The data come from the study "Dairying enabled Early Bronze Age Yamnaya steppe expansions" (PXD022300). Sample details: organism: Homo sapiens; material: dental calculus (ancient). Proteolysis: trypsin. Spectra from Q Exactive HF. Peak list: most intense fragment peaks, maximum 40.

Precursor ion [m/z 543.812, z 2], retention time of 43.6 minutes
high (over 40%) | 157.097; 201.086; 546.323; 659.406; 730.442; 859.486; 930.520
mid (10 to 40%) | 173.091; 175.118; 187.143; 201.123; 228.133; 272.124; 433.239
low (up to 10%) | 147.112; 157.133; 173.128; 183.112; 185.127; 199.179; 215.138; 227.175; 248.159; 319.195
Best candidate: GVAEAIINATK
Probability: 0.99
PTMs: none; Calculated mass: 1085.6081 Da; Cleavages seen: 9 of 10; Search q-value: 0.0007
Ions assigned: 147.112 y1, 157.097 b2, 157.133 int. AI-28, 173.091 int. AT, 185.127 int. AI, 199.179 int. II-28, 201.086 int. AE, 227.175 int. II, 228.133 b3, 248.159 y2, 272.124 int. AEA, 319.195 y3, 433.239 y4, 546.323 y5, 659.406 y6, 730.442 y7, 859.486 y8, 930.520 y9